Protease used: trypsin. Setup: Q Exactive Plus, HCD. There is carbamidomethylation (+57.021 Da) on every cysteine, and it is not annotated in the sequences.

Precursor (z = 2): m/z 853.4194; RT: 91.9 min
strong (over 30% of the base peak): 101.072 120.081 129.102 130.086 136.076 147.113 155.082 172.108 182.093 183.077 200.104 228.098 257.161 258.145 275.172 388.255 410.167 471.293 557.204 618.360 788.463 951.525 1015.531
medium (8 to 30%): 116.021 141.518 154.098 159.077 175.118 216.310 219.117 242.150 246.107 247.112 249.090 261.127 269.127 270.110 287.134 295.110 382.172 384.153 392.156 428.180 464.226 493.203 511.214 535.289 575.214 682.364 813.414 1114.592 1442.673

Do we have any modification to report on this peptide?
Yes. To be listed: oxidation on M6 and oxidation on M12.

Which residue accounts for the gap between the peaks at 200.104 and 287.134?
The spacing of 87.030 matches serine (S), whose residue mass is 87.032.

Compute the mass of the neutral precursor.
(m/z − 1.00728) × 2 = 1704.824 Da.

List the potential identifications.
QASGTM[+15.9949]VYGLFM[+15.9949]LQK
Estimated probability: 99%

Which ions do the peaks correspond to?
101.072 [a1], 120.081 [Imm-F], 129.102 [y1-18], 130.086 [y1-17], 136.076 [Imm-Y], 147.113 [y1], 159.077 [int(AS)], 172.108 [a2], 182.093 [b2-18], 183.077 [b2-17], 200.104 [b2], 219.117 [int(M[+15.9949]V-28)], 228.098 [int(SGT-18)], 242.150 [int(LQ)], 246.107 [int(SGT)], 247.112 [int(M[+15.9949]V)], 249.090 [int(TM[+15.9949])], 257.161 [y2-18], 258.145 [y2-17], 261.127 [int(M[+15.9949]L)], 269.127 [b3-18], 270.110 [b3-17], 275.172 [y2], 287.134 [b3], 295.110 [int(FM[+15.9949])], 388.255 [y3], 428.180 [b5-17], 471.293 [y4-64], 535.289 [y4], 575.214 [b6-17], 618.360 [y5-64], 682.364 [y5], 788.463 [y7-64], 951.525 [y8-64], 1015.531 [y8], 1114.592 [y9]

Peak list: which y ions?
y1, y2, y3, y4, y5, y8 and y9.

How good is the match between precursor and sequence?
By calculation the m/z is 853.4180, which means an error of +1.6 ppm.

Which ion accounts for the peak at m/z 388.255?
The peak at m/z 388.255 belongs to y3, i.e. the last 3 residues (LQK), charge 1+.

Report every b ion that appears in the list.
b2 and b3.